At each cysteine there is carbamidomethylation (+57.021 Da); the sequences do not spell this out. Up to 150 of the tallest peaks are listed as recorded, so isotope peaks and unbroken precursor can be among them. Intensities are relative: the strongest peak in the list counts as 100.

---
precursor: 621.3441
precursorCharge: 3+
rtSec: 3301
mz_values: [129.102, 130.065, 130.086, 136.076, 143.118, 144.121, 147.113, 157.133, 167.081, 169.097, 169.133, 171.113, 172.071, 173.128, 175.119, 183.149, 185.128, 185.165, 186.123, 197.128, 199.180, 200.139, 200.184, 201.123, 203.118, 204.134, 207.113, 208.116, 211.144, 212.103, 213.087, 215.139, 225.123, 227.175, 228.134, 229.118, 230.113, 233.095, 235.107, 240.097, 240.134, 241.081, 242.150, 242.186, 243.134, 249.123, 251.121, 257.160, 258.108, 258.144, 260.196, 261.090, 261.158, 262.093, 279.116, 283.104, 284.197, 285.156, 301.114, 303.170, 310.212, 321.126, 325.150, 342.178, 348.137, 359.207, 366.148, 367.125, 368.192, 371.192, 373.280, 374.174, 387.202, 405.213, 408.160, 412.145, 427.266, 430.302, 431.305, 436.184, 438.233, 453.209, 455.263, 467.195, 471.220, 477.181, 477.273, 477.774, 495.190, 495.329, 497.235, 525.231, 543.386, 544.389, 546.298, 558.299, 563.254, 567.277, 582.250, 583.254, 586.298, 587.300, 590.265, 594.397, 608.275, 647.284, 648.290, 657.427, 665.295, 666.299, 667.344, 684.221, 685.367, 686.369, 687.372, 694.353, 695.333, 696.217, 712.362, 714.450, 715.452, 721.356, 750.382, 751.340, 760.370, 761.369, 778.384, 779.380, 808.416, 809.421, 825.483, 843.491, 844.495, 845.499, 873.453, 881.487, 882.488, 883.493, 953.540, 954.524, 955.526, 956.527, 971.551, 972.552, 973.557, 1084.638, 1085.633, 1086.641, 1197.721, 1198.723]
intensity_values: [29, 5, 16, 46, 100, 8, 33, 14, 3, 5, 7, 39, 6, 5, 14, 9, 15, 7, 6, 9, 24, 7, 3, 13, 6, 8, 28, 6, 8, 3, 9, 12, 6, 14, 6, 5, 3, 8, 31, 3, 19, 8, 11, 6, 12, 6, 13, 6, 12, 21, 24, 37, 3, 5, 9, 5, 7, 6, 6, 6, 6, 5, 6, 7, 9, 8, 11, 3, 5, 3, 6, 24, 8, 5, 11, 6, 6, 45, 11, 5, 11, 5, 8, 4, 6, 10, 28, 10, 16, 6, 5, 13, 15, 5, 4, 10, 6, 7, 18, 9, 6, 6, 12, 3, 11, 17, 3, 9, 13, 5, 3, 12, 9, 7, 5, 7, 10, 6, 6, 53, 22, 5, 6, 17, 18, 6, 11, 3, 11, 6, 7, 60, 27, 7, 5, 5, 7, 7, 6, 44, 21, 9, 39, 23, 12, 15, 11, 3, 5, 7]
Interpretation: GLSFMELIQEGNIGLIK - near certain
Modified residues: none; Elemental formula: C84H140N20O25S; Calculated monoisotopic mass: 1861.0019 Da; Matched intensity: 70%; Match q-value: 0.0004; Protein match: RNA polymerase sigma factor (COPRO5265_0694, B5Y8E5); Protein positions: 143-159; Taxon: Coprothermobacter proteolyticus; Precursor neutral mass: 1861.010 Da; Residues the ladder does not order: G1-L2, M5-E6
Ion assignments: {"147.113": "y1", "260.196": "y2", "373.280": "y3", "430.302": "y4", "543.386": "y5", "657.427": "y6", "714.450": "y7", "843.491": "y8", "971.551": "y9", "1084.638": "y10", "1197.721": "y11", "171.113": "b2", "258.144": "b3", "405.213": "b4", "665.295": "b6", "778.384": "b7", "129.102": "y1-H2O", "130.086": "y1-NH3", "242.186": "y2-H2O", "825.483": "y8-H2O", "953.540": "y9-H2O", "954.524": "y9-NH3", "477.273": "y9-H2O++", "240.134": "b3-H2O", "387.202": "b4-H2O", "647.284": "b6-H2O", "760.370": "b7-H2O", "873.453": "b8-H2O", "143.118": "a2", "750.382": "a7", "172.071": "int. GN", "173.128": "int. LS-CO", "199.180": "int. LI-CO", "200.139": "int. NI-CO", "201.123": "int. LS", "207.113": "int. SF-CO", "215.139": "int. EL-CO", "225.123": "int. EL-H2O", "227.175": "int. LI", "228.134": "int. NI", "230.113": "int. QE-CO", "233.095": "int. ME-CO", "235.107": "int. SF", "240.097": "int. QE-H2O", "242.150": "int. IQ", "243.134": "int. EL", "251.121": "int. FM-CO", "258.108": "int. QE", "261.090": "int. ME", "279.116": "int. FM", "283.104": "int. EGN-H2O", "284.197": "int. IGL", "285.156": "int. GNI", "301.114": "int. EGN", "342.178": "int. GNIG", "348.137": "int. SFM-H2O", "366.148": "int. SFM", "371.192": "int. IQE", "374.174": "int. MEL", "408.160": "int. FME", "495.190": "int. SFME", "144.121": "a2 M+1", "200.184": "int. LI-CO M+1", "208.116": "int. SF-CO M+1", "262.093": "int. ME M+1", "431.305": "y4 M+1", "477.774": "y9-H2O++ M+1", "544.389": "y5 M+1", "648.290": "b6-H2O M+1", "666.299": "b6 M+1", "715.452": "y7 M+1", "761.369": "b7-H2O M+1", "844.495": "y8 M+1", "845.499": "y8 M+2", "955.526": "y9-NH3 M+1", "956.527": "y9-NH3 M+2", "972.552": "y9 M+1", "973.557": "y9 M+2", "1085.633": "y10 M+1", "1086.641": "y10 M+2", "1198.723": "y11 M+1"}

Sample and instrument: The sample: organism: SEM1b microbial consortium (Ruminiclostridium thermocellum, Coprothermobacter proteolyticus, Methanothermobacter thermautotrophicus and others); material: cells from culture; medium: spruce cellulose medium; time: 18 h. Proteolysis: trypsin. Setup: Q Exactive, HCD.